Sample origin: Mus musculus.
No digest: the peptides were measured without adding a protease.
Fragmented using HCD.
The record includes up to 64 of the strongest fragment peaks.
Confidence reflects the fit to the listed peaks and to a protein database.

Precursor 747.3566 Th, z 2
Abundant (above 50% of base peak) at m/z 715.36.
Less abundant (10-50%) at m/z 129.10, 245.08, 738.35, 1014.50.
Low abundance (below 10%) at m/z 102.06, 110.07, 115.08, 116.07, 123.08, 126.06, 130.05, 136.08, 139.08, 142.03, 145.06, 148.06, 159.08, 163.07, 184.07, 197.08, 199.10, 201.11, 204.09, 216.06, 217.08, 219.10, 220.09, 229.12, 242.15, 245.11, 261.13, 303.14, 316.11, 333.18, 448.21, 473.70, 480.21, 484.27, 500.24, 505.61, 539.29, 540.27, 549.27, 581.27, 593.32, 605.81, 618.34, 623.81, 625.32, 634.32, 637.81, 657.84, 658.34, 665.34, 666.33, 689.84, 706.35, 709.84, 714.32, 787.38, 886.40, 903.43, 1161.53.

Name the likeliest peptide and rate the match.
DEANQRATKM[Oxidation]LGSG
How sure: 99%

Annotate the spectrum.
imm. E 102.06, y2-H2O 145.06, y2 163.07, a2 217.08, y3 220.09, b2 245.08, b3 316.11, y4 333.18, y5 480.21, b10 2+ 581.27, y12-CH4SO 2+ 593.32, y12 2+ 625.32, b11 2+ 637.81, y13-CH4SO 2+ 657.84, y13-CH4SO 2+ iso1 658.34, b12 2+ 666.33, y13 2+ 689.84, b13 2+ 709.84, b6 714.32, prec-CH4SO 2+ 715.36, prec-H2O 2+ 738.35, b8 886.40, b9 1014.50, b10 1161.53

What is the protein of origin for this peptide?
Synaptosomal-associated protein 25 (Snap25, P60879), residues 193 to 206.

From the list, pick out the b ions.
b2, b3, b6, b8, b9, b10, b11, b12 and b13.

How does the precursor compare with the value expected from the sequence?
The calculated value is m/z 747.3543, and the resulting error is +3.1 ppm.

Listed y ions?
y2, y3, y4, y5, y12 and y13.